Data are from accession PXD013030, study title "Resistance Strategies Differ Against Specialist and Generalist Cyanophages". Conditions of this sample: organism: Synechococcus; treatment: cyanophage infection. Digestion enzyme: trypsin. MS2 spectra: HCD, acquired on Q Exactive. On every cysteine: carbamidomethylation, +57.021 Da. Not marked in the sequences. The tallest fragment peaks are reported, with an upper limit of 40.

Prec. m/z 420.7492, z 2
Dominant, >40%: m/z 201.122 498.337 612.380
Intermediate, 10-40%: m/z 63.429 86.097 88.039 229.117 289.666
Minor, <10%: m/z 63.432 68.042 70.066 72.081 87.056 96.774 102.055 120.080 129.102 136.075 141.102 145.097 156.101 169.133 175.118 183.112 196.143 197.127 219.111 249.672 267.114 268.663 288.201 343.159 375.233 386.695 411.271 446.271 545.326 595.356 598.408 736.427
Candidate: DINPLLR
Probability correct: 85%
Other candidates: none of these (15%)
PTMs: none
Molecular formula: C37H65N11O11
Monoisotopic mass: 839.4865 Da
Explained intensity: 72%
Backbone bonds with an ion: 4 of 6
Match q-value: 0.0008
Precursor neutral mass: 839.484 Da
Residues whose order the peaks leave open: D1-I2, P4-L5
Fragment matches: imm. P = 70.066; imm. L/I = 86.097; imm. N = 87.056; a(1) = 88.039; y(1) = 175.118; a(2) = 201.122; b(2) = 229.117; y(4)(2+) = 249.672; y(2) = 288.201; b(3) = 343.159; y(4) = 498.337; y(5)-NH3 = 595.356; y(5) = 612.380